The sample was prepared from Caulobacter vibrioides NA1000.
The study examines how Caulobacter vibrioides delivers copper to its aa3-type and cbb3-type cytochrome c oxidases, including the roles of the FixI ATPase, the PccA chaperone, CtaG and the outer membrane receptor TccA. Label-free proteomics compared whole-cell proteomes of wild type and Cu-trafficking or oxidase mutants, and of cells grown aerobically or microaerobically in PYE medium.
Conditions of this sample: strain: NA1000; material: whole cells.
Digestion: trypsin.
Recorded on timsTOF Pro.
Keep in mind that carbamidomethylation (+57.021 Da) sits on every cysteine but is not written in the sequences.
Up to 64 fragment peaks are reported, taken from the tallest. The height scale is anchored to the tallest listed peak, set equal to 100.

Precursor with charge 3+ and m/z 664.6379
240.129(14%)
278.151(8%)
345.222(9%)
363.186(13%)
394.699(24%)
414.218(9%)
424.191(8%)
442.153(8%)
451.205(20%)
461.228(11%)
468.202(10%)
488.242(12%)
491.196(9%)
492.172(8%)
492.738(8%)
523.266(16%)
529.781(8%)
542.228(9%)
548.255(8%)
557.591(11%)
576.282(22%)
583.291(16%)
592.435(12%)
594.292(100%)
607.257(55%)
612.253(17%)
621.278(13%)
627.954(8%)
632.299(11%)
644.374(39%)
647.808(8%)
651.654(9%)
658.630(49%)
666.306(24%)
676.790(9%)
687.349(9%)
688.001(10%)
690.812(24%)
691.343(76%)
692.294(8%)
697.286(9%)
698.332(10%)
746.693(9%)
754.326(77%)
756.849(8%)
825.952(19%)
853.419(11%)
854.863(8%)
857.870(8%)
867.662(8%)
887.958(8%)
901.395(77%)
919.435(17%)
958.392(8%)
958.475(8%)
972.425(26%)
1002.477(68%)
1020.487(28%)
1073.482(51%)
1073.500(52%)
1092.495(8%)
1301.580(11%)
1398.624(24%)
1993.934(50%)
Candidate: LHDIDPPMTAFFEDSEK
Probability correct: 0.99
Runners-up: none
Calculated mass: 1990.8982 Da
Explained intensity: 61%
Bond coverage: 9 of 16
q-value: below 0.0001
From protein: Pyrimidine 5'-nucleotidase family protein (CCNA_00284, A0A0H3C5K2)
Position in protein: 157-173
Organism: Caulobacter vibrioides
Precursor neutral mass: 1990.892 Da
Order not shown by the fragments: L1-D5, E13-D14, S15-K17
Fragment ions: b5 594.292, y6 754.326, y7 901.395, b6 691.343, b9-18 1002.477, y5 607.257, b10-18 1073.500, y9 1073.482, precursor-18^3 658.630, b9 1020.487, y8 972.425, b7^2 394.699, y12-18^2 690.812, y12 1398.624, b5-18 576.282, y7^2 451.205, b8 919.435, y3 363.186, y11 1301.580, internal PMTAF 548.255